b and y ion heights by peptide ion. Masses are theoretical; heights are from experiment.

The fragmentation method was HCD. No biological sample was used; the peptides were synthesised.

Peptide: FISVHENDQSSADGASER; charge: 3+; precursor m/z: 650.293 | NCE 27
175.119	7	y1
261.160	30	b2
304.162	2	y2
317.643	4	y6++
348.192	3	b3
353.162	3	y7++
391.194	17	y3
396.678	4	y8++
440.194	3	y9++
462.231	11	y4
471.719	6	b8++
504.223	2	y10++
519.252	55	y5
535.749	17	b9++
561.737	4	y11++
579.265	15	b10++
584.319	2	b5
622.781	4	b11++
634.279	100	y6
683.279	3	y13++
705.316	61	y7
713.362	3	b6
715.813	4	b13++
751.809	11	y14++
792.348	52	y8
844.859	74	y16++
879.380	51	y9
901.401	7	y17++
942.432	16	b8
1007.439	3	y10
1070.490	16	b9
1157.522	7	b10
1236.509	2	y12
1244.554	3	b11
1365.551	3	y13

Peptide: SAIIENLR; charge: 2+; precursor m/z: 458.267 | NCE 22
159.076	21	b2
175.119	1	y1
272.160	35	b3
288.203	1	y2
322.690	4	y5++
379.232	46	y6++
385.245	6	b4
402.246	9	y3
414.751	2	y7++
514.287	1	b5
531.289	59	y4
628.330	1	b6
644.373	100	y5
757.457	38	y6
828.494	1	y7

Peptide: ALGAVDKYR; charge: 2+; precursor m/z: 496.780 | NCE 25
175.119	9	y1
185.128	28	b2
242.150	16	b3
313.187	12	b4
338.182	4	y2
340.690	5	y5++
376.208	10	y6++
404.719	86	y7++
412.255	3	b5
461.261	33	y8++
466.277	12	y3
527.282	3	b6
581.304	23	y4
680.373	27	y5
751.410	7	y6
808.431	100	y7
818.441	3	b8
921.515	2	y8

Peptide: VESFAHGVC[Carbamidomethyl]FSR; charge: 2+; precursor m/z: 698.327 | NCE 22
175.119	12	y1
229.118	12	b2
431.703	17	y7++
467.222	14	y8++
534.256	11	b5
569.250	14	y4
584.272	100	y10++
648.793	14	y11++
671.315	38	b6
725.340	62	y6
827.405	12	b8
862.399	70	y7
933.436	18	y8
1167.536	14	y10